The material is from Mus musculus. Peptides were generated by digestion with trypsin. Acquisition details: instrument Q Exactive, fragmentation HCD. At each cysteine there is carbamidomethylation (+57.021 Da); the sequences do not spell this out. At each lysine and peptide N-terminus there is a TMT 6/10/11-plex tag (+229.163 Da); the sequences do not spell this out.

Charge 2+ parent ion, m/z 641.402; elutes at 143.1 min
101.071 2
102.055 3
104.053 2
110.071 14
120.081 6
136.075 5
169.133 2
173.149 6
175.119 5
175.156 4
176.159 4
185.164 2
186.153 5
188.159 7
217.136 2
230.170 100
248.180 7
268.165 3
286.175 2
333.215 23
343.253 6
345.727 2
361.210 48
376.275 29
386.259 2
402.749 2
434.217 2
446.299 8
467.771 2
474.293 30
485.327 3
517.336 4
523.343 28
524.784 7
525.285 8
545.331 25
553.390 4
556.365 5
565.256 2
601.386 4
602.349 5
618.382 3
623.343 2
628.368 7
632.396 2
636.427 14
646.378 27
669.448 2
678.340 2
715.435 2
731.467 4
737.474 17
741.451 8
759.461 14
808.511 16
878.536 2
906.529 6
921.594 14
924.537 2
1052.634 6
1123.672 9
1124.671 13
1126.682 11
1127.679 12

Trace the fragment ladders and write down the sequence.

The 2+ precursor at m/z 641.402 corresponds to a neutral mass of 1280.789 Da.

The y-ion series, read from the C-terminus, with a start of 19.018 (water plus a proton):
y1 376.275: +357.257 = K(+229.16)
y2 523.343: +147.068 = F
y3 636.427: +113.084 = L/I
y4 737.474: +101.047 = T
y5 808.511: +71.037 = A
y6 921.594: +113.083 = L/I
The last y ion falls 360.20 short of MH+, which corresponds to M with the terminal +229.16

b series from the N-terminal end, starting value H+ (1.007):
b1 361.210: +360.203 = M with the terminal +229.16
b2 474.293: +113.083 = L/I
b3 545.331: +71.038 = A
b4 646.378: +101.047 = T
b5 759.461: +113.083 = L/I
b6 906.529: +147.068 = F
How far from the last b ion to MH+ minus water? 357.26 = K(+229.16)

We match the spectrum to MLATLFK, calculated mass 1280.793 Da. Telling L from I takes more than these masses.

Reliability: 99%
Marked peaks: 104.05 is imm. M, 120.08 is imm. F, 230.17 is tag ion, 268.17 is int LAT-H2O, 286.18 is int LAT, 333.22 is a1, 361.21 is b1, 376.28 is y1, 446.30 is a2, 474.29 is b2, 517.34 is a3, 523.34 is y2, 545.33 is b3, 618.38 is a4, 628.37 is b4-H2O, 632.40 is precursor-H2O 2+, 636.43 is y3, 646.38 is b4, 731.47 is a5, 737.47 is y4, 741.45 is b5-H2O, 759.46 is b5, 808.51 is y5, 878.54 is a6, 906.53 is b6, 921.59 is y6